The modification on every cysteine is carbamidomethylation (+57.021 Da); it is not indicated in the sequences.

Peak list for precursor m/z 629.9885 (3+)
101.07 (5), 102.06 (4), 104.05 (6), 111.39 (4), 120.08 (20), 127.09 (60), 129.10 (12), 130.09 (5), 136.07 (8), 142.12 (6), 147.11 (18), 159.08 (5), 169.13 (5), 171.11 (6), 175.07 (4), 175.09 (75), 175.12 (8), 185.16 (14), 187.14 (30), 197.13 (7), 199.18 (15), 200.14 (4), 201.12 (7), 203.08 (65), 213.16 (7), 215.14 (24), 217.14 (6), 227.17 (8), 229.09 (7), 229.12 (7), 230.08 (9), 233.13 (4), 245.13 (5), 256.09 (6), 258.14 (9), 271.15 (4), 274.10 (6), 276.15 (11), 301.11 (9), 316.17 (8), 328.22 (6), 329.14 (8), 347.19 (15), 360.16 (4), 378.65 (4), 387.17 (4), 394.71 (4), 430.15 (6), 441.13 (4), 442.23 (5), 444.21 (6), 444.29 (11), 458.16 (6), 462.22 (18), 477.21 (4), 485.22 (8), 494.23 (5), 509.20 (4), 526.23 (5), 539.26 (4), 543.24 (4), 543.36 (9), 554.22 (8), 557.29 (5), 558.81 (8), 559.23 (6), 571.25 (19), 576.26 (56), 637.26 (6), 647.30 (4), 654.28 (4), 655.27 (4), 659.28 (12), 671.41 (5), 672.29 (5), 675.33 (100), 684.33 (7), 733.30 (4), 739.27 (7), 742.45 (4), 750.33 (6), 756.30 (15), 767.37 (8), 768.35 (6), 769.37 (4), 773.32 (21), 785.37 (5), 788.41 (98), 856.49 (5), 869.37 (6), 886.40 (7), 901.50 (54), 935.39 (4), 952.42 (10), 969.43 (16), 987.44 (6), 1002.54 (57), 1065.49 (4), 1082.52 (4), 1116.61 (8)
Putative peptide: AMIDNNNLTILVNDAEK
Match confidence: 99%
Chemical formula: C79H134N22O29S | Theoretical neutral mass: 1886.9408 Da | Precursor error: +1.5 ppm | From protein: ATP synthase epsilon chain, chloroplastic (atpE, P06285) | Measured neutral mass: 1886.944 Da | Termini: one end was not made by the enzyme | Residues the ladder does not order: A1-M2, D4-N6
Fragment ions: 102.06 immonium E, 104.05 immonium M, 129.10 y1-H2O, 130.09 y1-NH3, 147.11 y1, 175.09 a2, 185.16 int LV-CO, 187.14 int LT-CO, 197.13 int LT-H2O, 199.18 int IL-CO, 201.12 int ID-CO, 203.08 b2, 213.16 int LV, 215.14 int LT, 217.14 int MI-CO, 227.17 int IL, 229.09 int NN, 229.12 int ID, 230.08 int DN, 245.13 int MI, 258.14 y2-H2O, 276.15 y2, 301.11 int NDA, 316.17 b3, 328.22 int LTI, 329.14 int VND, 347.19 y3, 360.16 int MID, 394.71 y7++, 430.15 int NDAE, 442.23 int LVND, 444.21 y4-H2O, 458.16 int DNNN, 462.22 y4, 559.23 y5-NH3, 576.26 y5, 659.28 b6, 675.33 y6, 756.30 b7-NH3, 773.32 b7, 788.41 y7, 869.37 b8-NH3, 886.40 b8, 901.50 y8, 1002.54 y9, 1082.52 b10-H2O

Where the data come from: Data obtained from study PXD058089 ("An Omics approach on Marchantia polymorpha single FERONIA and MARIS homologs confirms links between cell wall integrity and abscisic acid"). Sample: Marchantia polymorpha. Conditions of this sample: run type: fraction series; material: thallus with rhizoids; pooled conditions: Tak-1, Tak-2, Mpfer-1, Mpmri-1; extract: strong cation exchange fractionation; fraction: SCX fraction 5. Protease for the digest: trypsin. Data were collected with HCD fragmentation on Q Exactive Plus.